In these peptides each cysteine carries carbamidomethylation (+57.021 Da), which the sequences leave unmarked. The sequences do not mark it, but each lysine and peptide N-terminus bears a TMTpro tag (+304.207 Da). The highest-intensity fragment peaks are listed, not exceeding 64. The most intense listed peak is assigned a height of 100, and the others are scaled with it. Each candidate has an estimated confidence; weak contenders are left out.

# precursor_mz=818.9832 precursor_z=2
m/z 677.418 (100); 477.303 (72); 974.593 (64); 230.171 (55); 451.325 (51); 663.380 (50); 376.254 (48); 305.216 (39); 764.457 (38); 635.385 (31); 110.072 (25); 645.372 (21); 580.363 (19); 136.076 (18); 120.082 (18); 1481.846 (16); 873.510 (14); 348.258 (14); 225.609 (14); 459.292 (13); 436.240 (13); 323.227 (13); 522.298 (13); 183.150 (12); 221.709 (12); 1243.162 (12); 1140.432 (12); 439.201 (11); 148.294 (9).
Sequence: ATWPLSPEK
Confidence: near certain
Elemental formula: C64[13C]14H123N13[15N]4O20
Calculated mass: 1635.9481 Da
Error: +2.3 ppm
Cleavages seen: 7 of 8
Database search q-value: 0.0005
Protein: RUS family member 1 (Rusf1, Q91W34)
Protein positions: 455-463
Taxon: Mus musculus
Marked peaks: 305.216 is whole tag, 348.258 is a1+, 376.254 is b1+, 451.325 is y1+, 459.292 is b2-H2O+, 477.303 is b2+, 580.363 is y2+, 635.385 is a3+, 645.372 is b3-H2O+, 663.380 is b3+, 677.418 is y3+, 764.457 is y4+, 873.510 is b5+, 974.593 is y6+

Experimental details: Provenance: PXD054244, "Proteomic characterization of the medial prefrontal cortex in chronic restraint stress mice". Taxon: Mus musculus. Experimental condition: material: medial prefrontal cortex. For digestion, trypsin was used. Data were collected on Orbitrap Fusion Lumos.